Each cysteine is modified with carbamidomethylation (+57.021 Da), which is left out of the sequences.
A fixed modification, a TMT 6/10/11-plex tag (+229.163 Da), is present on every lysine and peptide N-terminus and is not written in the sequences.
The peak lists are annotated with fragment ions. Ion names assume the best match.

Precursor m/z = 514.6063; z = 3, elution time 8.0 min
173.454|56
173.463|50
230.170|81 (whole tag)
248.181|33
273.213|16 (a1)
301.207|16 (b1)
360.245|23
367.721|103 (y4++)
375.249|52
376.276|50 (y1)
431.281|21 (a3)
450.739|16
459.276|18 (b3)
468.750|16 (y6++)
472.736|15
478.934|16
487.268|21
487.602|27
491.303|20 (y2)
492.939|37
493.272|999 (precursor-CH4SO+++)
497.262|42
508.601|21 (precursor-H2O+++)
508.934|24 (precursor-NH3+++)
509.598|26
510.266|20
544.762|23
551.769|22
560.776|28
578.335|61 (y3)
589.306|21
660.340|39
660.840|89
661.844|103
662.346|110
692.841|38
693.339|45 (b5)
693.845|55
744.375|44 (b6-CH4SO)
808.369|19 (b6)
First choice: AASM[Oxidation]SN[Deamidated]RSDK (very strong, 99%)
Elemental formula: C56[13C]8H110N16[15N]2O23S; Calculated monoisotopic mass: 1540.7921 Da; Mass error: +3.2 ppm; Explained intensity: 62%; Backbone bonds with an ion: 8 of 9; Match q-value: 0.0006; From protein: A-kinase anchor protein 4 (AKAP4, Q5JQC9); Protein positions: 663-672; Neutral mass: 1540.797 Da; Stretches of unproven order: A2-S3

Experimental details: Species: Homo sapiens. Sample details: material: sperm from semen; clinical group: normal. Digest: trypsin. The peptide ions were fragmented by HCD; the mass spectrometer was Orbitrap Fusion.